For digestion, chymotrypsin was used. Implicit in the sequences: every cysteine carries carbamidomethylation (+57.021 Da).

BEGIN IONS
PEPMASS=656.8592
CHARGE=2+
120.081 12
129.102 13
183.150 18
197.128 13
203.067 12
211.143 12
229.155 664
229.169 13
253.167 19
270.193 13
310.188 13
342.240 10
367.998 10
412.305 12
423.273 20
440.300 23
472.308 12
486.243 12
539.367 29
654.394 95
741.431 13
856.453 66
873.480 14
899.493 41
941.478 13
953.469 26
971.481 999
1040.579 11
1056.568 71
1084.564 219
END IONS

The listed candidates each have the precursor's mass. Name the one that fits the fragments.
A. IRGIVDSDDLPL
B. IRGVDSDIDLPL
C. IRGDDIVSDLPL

IRGIVDSDDLPL, labeled A. Number of matched b and y ions: 11 for A, 7 for B and 7 for C.

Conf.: 0.99
Peak assignments: 203.067 DS internal, 211.143 y2-H2O, 229.155 y2, 253.167 b2-NH3, 270.193 b2, 310.188 b3-NH3, 342.240 y3, 412.305 a4, 423.273 b4-NH3, 440.300 b4, 486.243 b9++, 539.367 b5, 654.394 b6, 741.431 b7, 856.453 b8, 953.469 b9-H2O, 971.481 b9, 1056.568 a10, 1084.564 b10